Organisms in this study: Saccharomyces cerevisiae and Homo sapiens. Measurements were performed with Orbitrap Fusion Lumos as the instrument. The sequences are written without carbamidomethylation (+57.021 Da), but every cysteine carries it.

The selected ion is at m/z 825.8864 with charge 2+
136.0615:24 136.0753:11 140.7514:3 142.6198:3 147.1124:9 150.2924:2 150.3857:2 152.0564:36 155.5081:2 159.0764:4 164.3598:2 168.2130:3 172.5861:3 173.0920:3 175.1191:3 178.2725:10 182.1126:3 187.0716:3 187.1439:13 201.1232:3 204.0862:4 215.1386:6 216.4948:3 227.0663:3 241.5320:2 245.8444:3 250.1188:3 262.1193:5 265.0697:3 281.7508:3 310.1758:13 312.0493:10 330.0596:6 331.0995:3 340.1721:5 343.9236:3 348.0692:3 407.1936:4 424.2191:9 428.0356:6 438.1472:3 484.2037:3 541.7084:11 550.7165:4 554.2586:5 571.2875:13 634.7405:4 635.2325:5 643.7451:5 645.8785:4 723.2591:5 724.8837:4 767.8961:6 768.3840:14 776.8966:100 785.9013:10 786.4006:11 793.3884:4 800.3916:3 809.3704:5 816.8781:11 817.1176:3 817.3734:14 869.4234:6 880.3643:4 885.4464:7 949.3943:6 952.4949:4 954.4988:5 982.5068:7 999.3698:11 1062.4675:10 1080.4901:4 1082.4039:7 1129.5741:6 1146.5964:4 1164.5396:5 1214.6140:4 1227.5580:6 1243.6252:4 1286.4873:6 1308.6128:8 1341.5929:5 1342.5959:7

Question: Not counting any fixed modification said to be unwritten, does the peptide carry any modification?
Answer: Yes, modified as follows: phosphorylation on S3.

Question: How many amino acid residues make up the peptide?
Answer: 13 residues long.

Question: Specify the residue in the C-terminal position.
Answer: The residue is lysine (K).

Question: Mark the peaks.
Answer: 136.0753 is immonium Y, 147.1124 is y1, 187.1439 is internal TI-28, 201.1232 is internal SI, 215.1386 is internal TI, 262.1193 is internal FN, 310.1758 is y2, 340.1721 is b3-98, 407.1936 is y3-17, 424.2191 is y3, 438.1472 is b3, 484.2037 is b8^2, 554.2586 is y4-17, 571.2875 is y4, 635.2325 is b5-18, 776.8966 is parent-98^2, 816.8781 is parent-18^2, 817.3734 is parent-17^2, 869.4234 is b8-98, 880.3643 is b7, 885.4464 is y7, 949.3943 is b8-18, 982.5068 is b9-98, 1062.4675 is b9-18, 1080.4901 is b9, 1129.5741 is b10-98, 1227.5580 is b10, 1243.6252 is b11-98, 1341.5929 is b11, 1342.5959 is b11 M+1

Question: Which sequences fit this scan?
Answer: RNS(ph)NTINSIFNYK
Match confidence: 95%

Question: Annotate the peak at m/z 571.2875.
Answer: What appears at m/z 571.2875 is y4, namely the last 4 residues (FNYK), charge 1+.

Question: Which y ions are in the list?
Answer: y1, y2, y3, y4 and y7.

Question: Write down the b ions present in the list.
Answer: b3, b7, b8, b9, b10 and b11.

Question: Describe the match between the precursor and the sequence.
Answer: The calculated m/z equals 825.8854; accordingly, the error equals +1.2 ppm.